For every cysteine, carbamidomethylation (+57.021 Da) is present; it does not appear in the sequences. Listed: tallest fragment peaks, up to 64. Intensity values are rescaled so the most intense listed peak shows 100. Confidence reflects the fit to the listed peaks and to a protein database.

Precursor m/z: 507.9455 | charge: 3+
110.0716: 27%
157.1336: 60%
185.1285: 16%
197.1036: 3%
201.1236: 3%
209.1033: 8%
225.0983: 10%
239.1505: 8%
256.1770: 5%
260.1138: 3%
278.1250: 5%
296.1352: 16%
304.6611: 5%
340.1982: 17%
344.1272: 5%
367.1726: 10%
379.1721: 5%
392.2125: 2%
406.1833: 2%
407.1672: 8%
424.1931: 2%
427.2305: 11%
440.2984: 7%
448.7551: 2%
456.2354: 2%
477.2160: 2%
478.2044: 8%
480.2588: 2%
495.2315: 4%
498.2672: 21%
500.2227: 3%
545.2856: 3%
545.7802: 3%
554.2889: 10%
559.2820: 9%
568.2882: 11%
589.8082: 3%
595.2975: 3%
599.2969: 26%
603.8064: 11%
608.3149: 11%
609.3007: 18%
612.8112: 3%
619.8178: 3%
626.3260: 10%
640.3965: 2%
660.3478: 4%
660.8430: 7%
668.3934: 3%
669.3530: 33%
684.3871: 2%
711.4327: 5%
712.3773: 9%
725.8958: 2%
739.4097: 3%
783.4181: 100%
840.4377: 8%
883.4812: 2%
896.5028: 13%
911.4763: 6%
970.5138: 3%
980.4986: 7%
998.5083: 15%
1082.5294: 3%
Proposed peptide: AIVRPMDIQASHAL, secure, 99%
Elemental formula: C66H112N20O19S | Share of listed intensity explained: 70% | Backbone bonds with an ion: 11 of 13 | Protein: Gastrin-releasing peptide receptor (GRPR, P30550) | Location: 141-154 | Protein's organism: Homo sapiens
Assigned peaks:
- 340.1982: y_3
- 427.2305: y_4
- 498.2672: y_5
- 626.3260: y_6
- 739.4097: y_7
- 1082.5294: y_10
- 619.8178: y_11^2+
- 669.3530: y_12^2+
- 725.8958: y_13^2+
- 185.1285: b_2
- 440.2984: b_4
- 668.3934: b_6
- 783.4181: b_7
- 392.2125: b_7^2+
- 896.5028: b_8
- 448.7551: b_8^2+
- 660.3478: b_12^2+
- 480.2588: y_5-18
- 608.3149: y_6-18
- 609.3007: y_6-17
- 304.6611: y_6-18^2+
- 660.8430: y_12-17^2+
- 157.1336: a_2
- 640.3965: a_6
- 197.1036: int(SH-28)
- 209.1033: int(HA)
- 225.0983: int(SH)
- 256.1770: int(VR)
- 278.1250: int(ASH-18)
- 296.1352: int(ASH)
- 344.1272: int(PMD)
- 367.1726: int(ASHA)
- 424.1931: int(QASH)
- 110.0716: imm. H

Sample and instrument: Organism of origin: Homo sapiens. Fragmentation | HCD.